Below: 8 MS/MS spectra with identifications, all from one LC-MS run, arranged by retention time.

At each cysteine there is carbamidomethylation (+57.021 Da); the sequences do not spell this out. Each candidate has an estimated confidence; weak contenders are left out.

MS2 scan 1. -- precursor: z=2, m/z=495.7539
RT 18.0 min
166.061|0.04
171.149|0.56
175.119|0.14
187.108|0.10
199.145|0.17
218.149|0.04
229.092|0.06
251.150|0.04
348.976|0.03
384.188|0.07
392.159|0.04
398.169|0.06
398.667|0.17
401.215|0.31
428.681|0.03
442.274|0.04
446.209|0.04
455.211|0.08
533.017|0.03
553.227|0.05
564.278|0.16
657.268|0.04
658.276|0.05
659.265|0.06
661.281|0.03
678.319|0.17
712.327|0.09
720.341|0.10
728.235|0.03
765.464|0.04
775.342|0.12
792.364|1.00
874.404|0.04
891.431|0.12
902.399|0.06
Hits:
- VVNNYPER [confident, 99%]
Mass error: +0.2 ppm
Backbone bonds with an ion: 6 of 7
Stretches of unproven order: P6-E7
Fragment assignments:
  171.149 a2
  175.119 y1
  199.145 b2
  229.092 internal NN
  384.188 y3-NH3
  392.159 internal NNY
  401.215 y3
  564.278 y4
  678.319 y5
  775.342 y6-NH3
  792.364 y6
  874.404 y7-NH3
  891.431 y7

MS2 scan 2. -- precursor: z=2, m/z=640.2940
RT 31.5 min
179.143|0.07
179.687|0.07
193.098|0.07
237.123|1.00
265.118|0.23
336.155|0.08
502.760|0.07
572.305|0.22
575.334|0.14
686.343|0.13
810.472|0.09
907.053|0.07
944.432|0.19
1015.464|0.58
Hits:
- TYAEENPNVDK [probable, 90%]
Mass error: +0.5 ppm
Backbone bonds with an ion: 4 of 10
Stretches of unproven order: T1-Y2, P7-K11
Fragment assignments:
  237.123 a2
  265.118 b2
  336.155 b3
  572.305 y5
  686.343 y6
  944.432 y8
  1015.464 y9

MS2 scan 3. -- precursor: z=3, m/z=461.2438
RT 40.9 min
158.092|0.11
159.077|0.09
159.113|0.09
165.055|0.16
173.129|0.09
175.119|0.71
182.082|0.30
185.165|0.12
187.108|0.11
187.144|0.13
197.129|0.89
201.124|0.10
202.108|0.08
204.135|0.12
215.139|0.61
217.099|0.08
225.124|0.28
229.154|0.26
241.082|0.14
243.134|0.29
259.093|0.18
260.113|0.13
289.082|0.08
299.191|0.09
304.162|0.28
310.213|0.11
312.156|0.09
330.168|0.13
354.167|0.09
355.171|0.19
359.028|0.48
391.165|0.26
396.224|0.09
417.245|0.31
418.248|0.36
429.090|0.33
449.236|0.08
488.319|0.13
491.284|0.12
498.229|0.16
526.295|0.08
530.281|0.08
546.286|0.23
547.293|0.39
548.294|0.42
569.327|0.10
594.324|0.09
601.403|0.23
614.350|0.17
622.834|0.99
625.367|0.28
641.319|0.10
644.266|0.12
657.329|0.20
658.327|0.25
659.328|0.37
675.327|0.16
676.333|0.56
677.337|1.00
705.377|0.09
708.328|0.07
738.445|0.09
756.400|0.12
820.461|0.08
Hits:
- HGGREEDITLVR [confident, 99%]
Mass error: -1.0 ppm
Backbone bonds with an ion: 6 of 11
Stretches of unproven order: G3-D7, L10-V11
Fragment assignments:
  158.092 y1-NH3
  175.119 y1
  391.165 b7^2
  488.319 y4
  498.229 b9^2
  594.324 y10^2
  601.403 y5
  622.834 y11^2

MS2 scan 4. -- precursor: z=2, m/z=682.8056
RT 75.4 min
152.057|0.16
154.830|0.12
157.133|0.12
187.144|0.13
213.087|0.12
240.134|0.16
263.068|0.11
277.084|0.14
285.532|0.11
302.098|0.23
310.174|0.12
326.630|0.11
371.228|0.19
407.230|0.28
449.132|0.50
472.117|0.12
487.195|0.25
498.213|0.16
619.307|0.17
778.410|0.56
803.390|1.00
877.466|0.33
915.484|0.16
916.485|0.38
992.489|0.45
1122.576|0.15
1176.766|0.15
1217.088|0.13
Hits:
- DGEM[Oxidation]IPSPDPYK [confident, 99%]
Mass error: +0.0 ppm
Backbone bonds with an ion: 6 of 11
Stretches of unproven order: D1-E3, P6-S7, P8-D9, Y11-K12
Fragment assignments:
  213.087 internal PD
  277.084 internal EM[Oxidation]
  302.098 b3
  310.174 y2
  407.230 y3
  449.132 b4
  619.307 y5
  803.390 y7
  916.485 y8

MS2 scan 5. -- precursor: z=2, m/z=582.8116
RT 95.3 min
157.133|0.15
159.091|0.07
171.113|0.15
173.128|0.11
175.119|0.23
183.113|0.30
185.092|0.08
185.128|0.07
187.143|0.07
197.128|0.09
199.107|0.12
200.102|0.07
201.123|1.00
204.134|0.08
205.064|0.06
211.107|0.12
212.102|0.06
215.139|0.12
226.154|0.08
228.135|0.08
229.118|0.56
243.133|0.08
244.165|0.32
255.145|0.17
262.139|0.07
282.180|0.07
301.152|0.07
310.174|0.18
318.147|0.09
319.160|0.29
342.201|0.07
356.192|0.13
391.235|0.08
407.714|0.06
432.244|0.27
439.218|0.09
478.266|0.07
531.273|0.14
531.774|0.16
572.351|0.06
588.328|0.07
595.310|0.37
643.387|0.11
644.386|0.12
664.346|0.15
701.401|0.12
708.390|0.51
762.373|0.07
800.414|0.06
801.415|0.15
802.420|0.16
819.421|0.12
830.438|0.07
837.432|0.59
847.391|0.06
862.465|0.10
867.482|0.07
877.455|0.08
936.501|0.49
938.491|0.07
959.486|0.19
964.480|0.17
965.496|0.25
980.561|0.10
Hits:
- EVVELYLGDK [confident, 99%]
Mass error: +1.1 ppm
Backbone bonds with an ion: 7 of 9
Stretches of unproven order: E1-V2, D9-K10
Fragment assignments:
  171.113 internal LG
  201.123 a2
  211.107 b2-H2O
  215.139 internal EL-CO
  229.118 b2
  243.133 internal EL
  262.139 y2
  301.152 y3-H2O
  310.174 b3-H2O
  319.160 y3
  342.201 internal VEL
  432.244 y4
  439.218 b4-H2O
  595.310 y5
  708.390 y6
  819.421 y7-H2O
  837.432 y7
  936.501 y8

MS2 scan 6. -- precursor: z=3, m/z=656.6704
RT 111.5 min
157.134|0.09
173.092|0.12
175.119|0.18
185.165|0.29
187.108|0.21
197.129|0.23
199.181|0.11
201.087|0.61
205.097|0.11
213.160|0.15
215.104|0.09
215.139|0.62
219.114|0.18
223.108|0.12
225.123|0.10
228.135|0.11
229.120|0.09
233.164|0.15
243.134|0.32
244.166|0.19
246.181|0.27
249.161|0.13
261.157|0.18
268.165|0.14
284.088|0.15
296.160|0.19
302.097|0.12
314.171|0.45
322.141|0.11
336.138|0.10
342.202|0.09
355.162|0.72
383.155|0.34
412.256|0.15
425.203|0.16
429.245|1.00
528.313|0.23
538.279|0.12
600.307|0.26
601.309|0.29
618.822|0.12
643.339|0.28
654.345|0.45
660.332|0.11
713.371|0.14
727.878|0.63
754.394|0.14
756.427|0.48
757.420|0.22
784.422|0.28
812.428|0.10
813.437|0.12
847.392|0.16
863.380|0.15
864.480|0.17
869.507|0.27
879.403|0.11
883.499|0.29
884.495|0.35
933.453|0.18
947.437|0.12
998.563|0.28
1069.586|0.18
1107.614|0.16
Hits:
- EGDVIFAEDKDQIYVVK [confident, 99%]
Mass error: +0.3 ppm
Backbone bonds with an ion: 7 of 16
Stretches of unproven order: E1-D3, E8-K10, D11-V15, V16-K17
Fragment assignments:
  246.181 y2
  284.088 b3-H2O
  302.097 b3
  383.155 b4-H2O
  618.822 y10^2
  654.345 y11^2
  727.878 y12^2
  784.422 y13^2
  864.480 y7

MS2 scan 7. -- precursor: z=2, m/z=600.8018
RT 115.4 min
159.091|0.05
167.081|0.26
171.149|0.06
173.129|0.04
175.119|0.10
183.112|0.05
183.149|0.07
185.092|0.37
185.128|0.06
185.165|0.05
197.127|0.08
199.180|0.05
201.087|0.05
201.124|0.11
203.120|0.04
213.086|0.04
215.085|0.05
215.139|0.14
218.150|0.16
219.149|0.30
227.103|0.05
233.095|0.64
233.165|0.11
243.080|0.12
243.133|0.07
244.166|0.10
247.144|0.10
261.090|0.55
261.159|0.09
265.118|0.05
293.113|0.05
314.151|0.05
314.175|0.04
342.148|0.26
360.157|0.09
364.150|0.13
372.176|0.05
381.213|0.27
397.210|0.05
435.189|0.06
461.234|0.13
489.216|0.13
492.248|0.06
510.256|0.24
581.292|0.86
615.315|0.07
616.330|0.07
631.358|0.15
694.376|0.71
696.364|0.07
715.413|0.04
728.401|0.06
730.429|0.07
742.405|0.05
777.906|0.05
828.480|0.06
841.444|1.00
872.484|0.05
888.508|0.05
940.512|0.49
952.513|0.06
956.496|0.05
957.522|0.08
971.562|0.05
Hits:
- EMVFLAEYAK [confident, 99%]
Mass error: -0.5 ppm
Backbone bonds with an ion: 7 of 9
Stretches of unproven order: E1-M2, A9-K10
Fragment assignments:
  185.128 internal LA
  201.087 internal AE
  201.124 y2-NH3
  218.150 y2
  219.149 internal VF-CO
  233.095 a2
  233.165 internal FL-CO
  243.080 b2-H2O
  247.144 internal VF
  261.090 b2
  261.159 internal FL
  265.118 internal EY-CO
  293.113 internal EY
  342.148 b3-H2O
  360.157 b3
  364.150 internal AEY
  381.213 y3
  435.189 internal AEYA
  489.216 b4-H2O
  492.248 y4-H2O
  510.256 y4
  581.292 y5
  694.376 y6
  841.444 y7
  940.512 y8

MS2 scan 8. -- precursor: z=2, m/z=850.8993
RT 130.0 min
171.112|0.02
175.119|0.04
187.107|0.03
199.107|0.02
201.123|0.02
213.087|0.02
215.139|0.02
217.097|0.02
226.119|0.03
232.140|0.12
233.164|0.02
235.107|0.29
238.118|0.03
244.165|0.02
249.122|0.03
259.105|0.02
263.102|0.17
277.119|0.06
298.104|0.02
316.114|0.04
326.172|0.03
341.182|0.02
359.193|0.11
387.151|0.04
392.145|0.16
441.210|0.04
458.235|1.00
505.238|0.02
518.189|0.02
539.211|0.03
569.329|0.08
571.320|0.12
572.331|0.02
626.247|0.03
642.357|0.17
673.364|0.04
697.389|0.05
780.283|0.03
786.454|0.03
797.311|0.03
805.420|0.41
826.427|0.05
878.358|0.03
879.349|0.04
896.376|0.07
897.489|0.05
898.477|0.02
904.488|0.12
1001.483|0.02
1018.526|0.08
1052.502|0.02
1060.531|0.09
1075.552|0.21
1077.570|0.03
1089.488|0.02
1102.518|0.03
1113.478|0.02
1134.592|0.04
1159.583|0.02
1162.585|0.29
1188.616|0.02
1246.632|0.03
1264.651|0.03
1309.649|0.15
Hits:
- DFEFSGNVYAIPEGR [confident, 99%]
Mass error: -0.1 ppm
Backbone bonds with an ion: 12 of 14
Stretches of unproven order: D1-F2, P12-E13
Fragment assignments:
  175.119 y1
  232.140 y2
  235.107 a2
  249.122 internal FE-CO
  259.105 internal SGN
  263.102 b2
  277.119 internal FE
  392.145 b3
  441.210 y4-NH3
  458.235 y4
  539.211 b4
  571.320 y5
  626.247 b5
  642.357 y6
  780.283 b7-NH3
  797.311 b7
  805.420 y7
  879.349 b8-NH3
  896.376 b8
  904.488 y8
  1018.526 y9
  1075.552 y10
  1162.585 y11
  1309.649 y12

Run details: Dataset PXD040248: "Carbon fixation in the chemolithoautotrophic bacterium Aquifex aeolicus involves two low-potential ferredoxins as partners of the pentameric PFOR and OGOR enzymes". The biological material was derived from Aquifex aeolicus. Digestion of the proteins employed trypsin. Spectra were recorded on Q Exactive using HCD fragmentation.